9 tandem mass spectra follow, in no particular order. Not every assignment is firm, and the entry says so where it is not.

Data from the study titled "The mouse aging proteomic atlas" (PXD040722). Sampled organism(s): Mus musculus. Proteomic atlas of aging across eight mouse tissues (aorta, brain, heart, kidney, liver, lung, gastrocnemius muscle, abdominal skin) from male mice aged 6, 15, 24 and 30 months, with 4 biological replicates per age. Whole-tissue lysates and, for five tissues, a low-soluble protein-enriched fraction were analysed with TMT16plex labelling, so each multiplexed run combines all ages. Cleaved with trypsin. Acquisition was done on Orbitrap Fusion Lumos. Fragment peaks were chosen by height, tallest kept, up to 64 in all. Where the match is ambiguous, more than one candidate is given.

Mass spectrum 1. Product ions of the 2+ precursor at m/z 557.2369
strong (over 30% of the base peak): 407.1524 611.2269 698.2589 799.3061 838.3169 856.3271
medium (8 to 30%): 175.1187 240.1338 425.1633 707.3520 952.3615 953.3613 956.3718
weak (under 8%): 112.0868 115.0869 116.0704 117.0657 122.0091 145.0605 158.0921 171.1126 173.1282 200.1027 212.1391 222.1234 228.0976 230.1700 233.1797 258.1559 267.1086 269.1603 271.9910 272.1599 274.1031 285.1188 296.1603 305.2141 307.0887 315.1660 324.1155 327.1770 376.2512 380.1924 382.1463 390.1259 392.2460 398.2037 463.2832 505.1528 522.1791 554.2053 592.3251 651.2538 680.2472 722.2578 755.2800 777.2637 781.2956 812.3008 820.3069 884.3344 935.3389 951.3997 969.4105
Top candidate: GSLGTSGETC[+45.9877]R
Confidence: 90%
Close rivals: none
Source protein: Basement membrane-specific heparan sulfate proteoglycan core protein (Hspg2, Q05793) | Species: Mus musculus | Neutral mass: 1112.459 Da
Matched peaks:
112.0868: immonium R-17
117.0657: a2
145.0605: b2
158.0921: y1-17
171.1126: LG internal
175.1187: y1
240.1338: b3-18
272.1599: LGT internal
274.1031: SGE internal
307.0887: y2-17
315.1660: b4
324.1155: y2
398.2037: b5-18
407.1524: y3-18
425.1633: y3
554.2053: y4
611.2269: y5
680.2472: y6-18
698.2589: y6
781.2956: y7-18
799.3061: y7
838.3169: y8-18
856.3271: y8
951.3997: y9-18
969.4105: y9

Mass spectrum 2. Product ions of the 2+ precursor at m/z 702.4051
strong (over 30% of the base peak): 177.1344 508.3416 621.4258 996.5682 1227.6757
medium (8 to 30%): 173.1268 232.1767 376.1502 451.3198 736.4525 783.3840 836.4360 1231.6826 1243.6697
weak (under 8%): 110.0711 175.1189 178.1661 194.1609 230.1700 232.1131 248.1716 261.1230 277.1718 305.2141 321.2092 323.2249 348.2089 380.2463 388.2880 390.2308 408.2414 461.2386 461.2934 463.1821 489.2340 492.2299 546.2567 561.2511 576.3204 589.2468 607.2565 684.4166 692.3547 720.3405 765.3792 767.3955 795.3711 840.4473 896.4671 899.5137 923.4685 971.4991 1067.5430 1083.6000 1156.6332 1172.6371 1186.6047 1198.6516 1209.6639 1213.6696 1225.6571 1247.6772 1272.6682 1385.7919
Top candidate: unknown
Neutral mass: 1402.796 Da

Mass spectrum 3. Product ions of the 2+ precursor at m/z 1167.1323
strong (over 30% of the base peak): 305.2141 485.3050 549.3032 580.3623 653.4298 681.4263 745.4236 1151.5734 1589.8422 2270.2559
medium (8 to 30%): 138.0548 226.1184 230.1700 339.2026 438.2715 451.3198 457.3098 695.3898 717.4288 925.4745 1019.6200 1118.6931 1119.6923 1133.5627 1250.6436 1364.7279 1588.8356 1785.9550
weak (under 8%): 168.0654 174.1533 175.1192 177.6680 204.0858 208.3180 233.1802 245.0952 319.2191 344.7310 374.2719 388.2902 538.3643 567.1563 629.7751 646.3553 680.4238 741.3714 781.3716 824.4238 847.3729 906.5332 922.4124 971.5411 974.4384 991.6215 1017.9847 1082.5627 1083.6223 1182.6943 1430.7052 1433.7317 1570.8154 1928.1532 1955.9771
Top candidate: (+304.21)-PM(+15.99)PVPQLVPETEDEK(+304.21)
Confidence: 60%
Close rivals: (+304.21)-P(+15.99)MPVPQLVPETEDEK(+304.21), 35%
The fragments leave the site open.
Source protein: Cytosolic acyl coenzyme A thioester hydrolase (Acot7, Q91V12) | Species: Mus musculus | Neutral mass: 2332.250 Da
Matched peaks (top candidate):
305.2141: whole tag
339.2026: PQL internal
374.2719: a1
438.2715: VPQL internal
451.3198: y1
485.3050: b2-64
549.3032: b2
580.3623: y2
646.3553: b3
681.4263: b4-64
695.3898: y3
717.4288: a4
745.4236: b4
906.5332: b6-64
925.4745: y5
1019.6200: b7-64
1083.6223: b7
1118.6931: b8-64
1133.5627: y7-18
1151.5734: y7
1182.6943: b8
1250.6436: y8
1570.8154: y11-18
1588.8356: y11

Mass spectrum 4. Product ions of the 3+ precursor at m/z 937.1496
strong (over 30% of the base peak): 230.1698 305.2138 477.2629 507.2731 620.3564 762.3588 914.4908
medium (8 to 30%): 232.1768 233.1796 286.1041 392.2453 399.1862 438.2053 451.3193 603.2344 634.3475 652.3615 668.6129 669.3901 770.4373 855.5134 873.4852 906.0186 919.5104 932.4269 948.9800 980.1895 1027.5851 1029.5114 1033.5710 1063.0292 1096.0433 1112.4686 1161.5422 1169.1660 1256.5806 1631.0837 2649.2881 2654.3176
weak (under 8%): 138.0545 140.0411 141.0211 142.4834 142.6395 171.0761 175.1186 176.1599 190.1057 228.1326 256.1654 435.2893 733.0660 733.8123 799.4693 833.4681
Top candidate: (+304.21)-SDLPGSEK(+304.21)DNEDGSTW(+31.99)K(+304.21)
Confidence: 90%
Close rivals: none
Precursor error: +1.2 ppm | Share of listed intensity explained: 35% | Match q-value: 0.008 | Source protein: Na(+)/H(+) exchange regulatory cofactor NHE-RF2 (Nherf2, Q9JHL1) | Species: Mus musculus | Neutral mass: 2808.427 Da
Matched peaks:
305.2138: whole tag
392.2453: b1
451.3193: y1
507.2731: b2
620.3564: b3
652.3615: y2-17
669.3901: y2
770.4373: y3
914.4908: y5
1029.5114: y6

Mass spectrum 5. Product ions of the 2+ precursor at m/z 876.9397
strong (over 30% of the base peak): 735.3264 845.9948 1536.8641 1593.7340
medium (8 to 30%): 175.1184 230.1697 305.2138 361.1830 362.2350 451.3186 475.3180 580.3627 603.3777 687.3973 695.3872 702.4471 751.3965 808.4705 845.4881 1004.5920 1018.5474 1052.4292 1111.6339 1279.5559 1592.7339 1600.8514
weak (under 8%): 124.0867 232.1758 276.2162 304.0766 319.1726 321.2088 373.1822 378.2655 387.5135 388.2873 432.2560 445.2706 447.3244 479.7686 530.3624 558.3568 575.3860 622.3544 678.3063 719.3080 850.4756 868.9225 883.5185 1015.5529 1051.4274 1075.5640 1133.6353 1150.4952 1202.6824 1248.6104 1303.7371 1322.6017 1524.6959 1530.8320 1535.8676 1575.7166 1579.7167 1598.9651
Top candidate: [+304.2071]-GIQVSNN[+0.9840]GPC[+45.9877]LGSR
Confidence: 90%
Close rivals: none
Source protein: Long-chain-fatty-acid--CoA ligase 1 (Acsl1, P41216) | Species: Mus musculus | Neutral mass: 1751.865 Da
Matched peaks:
175.1184: y1
304.0766: GPC[+45.9877] internal
305.2138: whole tag
319.1726: y3
362.2350: b1
432.2560: y4
447.3244: a2
475.3180: b2
575.3860: a3
603.3777: b3
678.3063: y6
702.4471: b4
735.3264: y7
1018.5474: b7
1051.4274: y10
1075.5640: b8
1150.4952: y11

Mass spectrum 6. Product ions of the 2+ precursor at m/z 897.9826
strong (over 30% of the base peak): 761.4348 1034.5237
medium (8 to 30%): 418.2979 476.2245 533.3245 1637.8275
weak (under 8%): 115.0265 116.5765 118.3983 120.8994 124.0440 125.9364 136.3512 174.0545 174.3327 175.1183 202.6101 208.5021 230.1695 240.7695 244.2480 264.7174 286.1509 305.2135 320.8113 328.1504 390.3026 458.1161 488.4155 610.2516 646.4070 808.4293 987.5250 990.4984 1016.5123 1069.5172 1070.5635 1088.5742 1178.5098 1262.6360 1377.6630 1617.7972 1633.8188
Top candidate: (+304.21)-LDIDPETITW(+3.99)QR
Confidence: 90%
Close rivals: none
Precursor error: +1.2 ppm | Share of listed intensity explained: 77% | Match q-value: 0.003 | Source protein: C-1-tetrahydrofolate synthase, cytoplasmic (Mthfd1, Q922D8) | Species: Mus musculus | Neutral mass: 1793.951 Da
Matched peaks:
175.1183: y1
286.1509: y2-17
305.2135: whole tag
328.1504: PET internal
390.3026: a1
418.2979: b1
476.2245: y3-17
533.3245: b2
646.4070: b3
761.4348: b4
808.4293: y6
987.5250: b6
1016.5123: y8-18
1034.5237: y8
1070.5635: b7-18
1088.5742: b7
1262.6360: y10
1377.6630: y11

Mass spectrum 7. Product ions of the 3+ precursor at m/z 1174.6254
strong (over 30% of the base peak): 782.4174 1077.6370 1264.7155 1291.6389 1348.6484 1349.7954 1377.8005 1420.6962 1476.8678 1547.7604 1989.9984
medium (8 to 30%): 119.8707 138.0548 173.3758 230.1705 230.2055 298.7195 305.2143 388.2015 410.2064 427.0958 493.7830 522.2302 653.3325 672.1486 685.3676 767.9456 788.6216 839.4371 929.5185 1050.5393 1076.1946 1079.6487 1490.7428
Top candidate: (+304.21)-GP(+15.99)K(+304.21)GENGIVGPTGSVGAAGPSGPNGPP(+15.99)GPVGSR
Confidence: 35%
Close rivals: none
Neutral mass: 3520.854 Da
Matched peaks:
305.2143: whole tag
685.3676: y7
782.4174: y8
839.4371: y9
929.5185: b14-18^2
1050.5393: y11
1264.7155: b7
1291.6389: y14
1348.6484: y15
1377.8005: b8
1476.8678: b9
1490.7428: y17
1547.7604: y18

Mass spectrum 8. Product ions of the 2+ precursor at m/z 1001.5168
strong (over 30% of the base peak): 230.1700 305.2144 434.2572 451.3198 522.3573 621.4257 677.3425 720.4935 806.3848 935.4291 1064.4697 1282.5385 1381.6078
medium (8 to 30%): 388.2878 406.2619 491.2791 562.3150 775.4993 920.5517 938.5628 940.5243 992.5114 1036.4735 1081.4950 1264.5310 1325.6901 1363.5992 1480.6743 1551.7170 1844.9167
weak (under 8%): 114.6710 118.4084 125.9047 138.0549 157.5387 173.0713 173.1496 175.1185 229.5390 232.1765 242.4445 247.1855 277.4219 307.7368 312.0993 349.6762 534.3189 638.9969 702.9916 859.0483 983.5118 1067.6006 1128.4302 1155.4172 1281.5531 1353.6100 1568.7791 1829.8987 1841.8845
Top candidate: (+304.21)-EGADEEEW(+31.99)VVAK(+304.21)
Confidence: 90%
Close rivals: none
Precursor error: +0.1 ppm | Share of listed intensity explained: 80% | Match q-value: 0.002 | Source protein: EH domain-containing protein 4 (Ehd4, Q9EQP2) | Species: Mus musculus | Neutral mass: 2001.019 Da
Matched peaks:
305.2144: whole tag
406.2619: a1
434.2572: b1
451.3198: y1
491.2791: b2
522.3573: y2
534.3189: a3
562.3150: b3
621.4257: y3
677.3425: b4
720.4935: y4
806.3848: b5
935.4291: b6
938.5628: y5
992.5114: precursor-18^2
1036.4735: a7
1064.4697: b7
1067.6006: y6
1264.5310: b8-18
1282.5385: b8
1325.6901: y8
1353.6100: a9
1363.5992: b9-18
1381.6078: b9
1480.6743: b10
1551.7170: b11
1568.7791: y11

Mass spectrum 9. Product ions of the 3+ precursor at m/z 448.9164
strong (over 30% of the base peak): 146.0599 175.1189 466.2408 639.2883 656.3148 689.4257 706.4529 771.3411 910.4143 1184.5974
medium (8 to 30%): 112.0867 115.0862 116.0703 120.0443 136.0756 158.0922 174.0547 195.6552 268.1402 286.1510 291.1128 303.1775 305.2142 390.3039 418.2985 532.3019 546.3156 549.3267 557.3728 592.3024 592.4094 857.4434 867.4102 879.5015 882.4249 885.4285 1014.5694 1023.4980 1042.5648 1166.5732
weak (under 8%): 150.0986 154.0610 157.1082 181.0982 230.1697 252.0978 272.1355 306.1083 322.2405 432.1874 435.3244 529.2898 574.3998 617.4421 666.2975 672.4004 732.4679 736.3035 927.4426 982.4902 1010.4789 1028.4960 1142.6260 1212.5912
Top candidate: (+304.21)-IRDW(+3.99)YQR
Confidence: 90%
Close rivals: none
Precursor error: +0.2 ppm | Share of listed intensity explained: 57% | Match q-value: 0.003 | Neutral mass: 1343.727 Da
Matched peaks:
112.0867: immonium R-17
136.0756: immonium Y
157.1082: y1-18
158.0922: y1-17
175.1189: y1
272.1355: RD internal
286.1510: y2-17
303.1775: y2
305.2142: whole tag
306.1083: DW(+3.99) internal
390.3039: a1
418.2985: b1
466.2408: y3
557.3728: b2-17
574.3998: b2
639.2883: y4-17
656.3148: y4
672.4004: b3-17
689.4257: b3
771.3411: y5
879.5015: b4
910.4143: y6-17
927.4426: y6
1014.5694: a5
1042.5648: b5